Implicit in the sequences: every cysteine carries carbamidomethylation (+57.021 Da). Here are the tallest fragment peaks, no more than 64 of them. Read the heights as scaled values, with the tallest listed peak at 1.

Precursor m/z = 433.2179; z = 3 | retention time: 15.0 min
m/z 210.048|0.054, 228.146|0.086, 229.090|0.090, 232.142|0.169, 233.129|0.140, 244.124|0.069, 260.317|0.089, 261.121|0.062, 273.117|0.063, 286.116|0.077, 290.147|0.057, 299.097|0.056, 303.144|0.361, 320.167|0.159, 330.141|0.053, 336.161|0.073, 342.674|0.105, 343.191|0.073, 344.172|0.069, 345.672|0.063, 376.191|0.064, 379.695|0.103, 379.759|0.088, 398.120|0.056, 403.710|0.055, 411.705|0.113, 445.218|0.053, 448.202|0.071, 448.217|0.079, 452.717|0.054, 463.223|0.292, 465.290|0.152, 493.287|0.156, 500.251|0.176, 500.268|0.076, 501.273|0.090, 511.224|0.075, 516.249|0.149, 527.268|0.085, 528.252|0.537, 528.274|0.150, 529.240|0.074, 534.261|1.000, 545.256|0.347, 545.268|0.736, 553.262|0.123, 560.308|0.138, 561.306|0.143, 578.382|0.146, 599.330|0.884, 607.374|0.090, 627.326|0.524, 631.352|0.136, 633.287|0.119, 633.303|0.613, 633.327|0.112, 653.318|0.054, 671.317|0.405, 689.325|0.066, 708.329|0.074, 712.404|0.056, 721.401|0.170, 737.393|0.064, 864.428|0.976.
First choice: (pyro)-QRPYVHASNSR
Posterior probability: 0.99
Next best: none
Mods: cyclisation to pyroglutamate on the N-terminus
Molecular formula: C55H84N20O17
Calculated mass: 1296.6323 Da
Precursor error: -0.4 ppm
Intensity explained: 37%
Bond coverage: 6 of 10
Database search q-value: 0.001
Protein's organism: Caulobacter vibrioides
Precursor neutral mass: 1296.632 Da
Ion assignments:
  376.191 y3+
  463.223 y4+
  534.261 y5+
  671.317 y6+
  336.161 y6++
  344.172 y9+++
  528.252 b4+
  627.326 b5+
  516.249 y5-H2O+
  511.224 b4-NH3+
  452.717 b8-H2O++
  553.262 b10-H2O++
  599.330 a5+
  273.117 internal ASN

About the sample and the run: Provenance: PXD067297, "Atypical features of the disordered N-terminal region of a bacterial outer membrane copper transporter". The sample originates from Caulobacter vibrioides NA1000. Proteolysis was carried out with trypsin. Analysis was carried out on timsTOF Pro.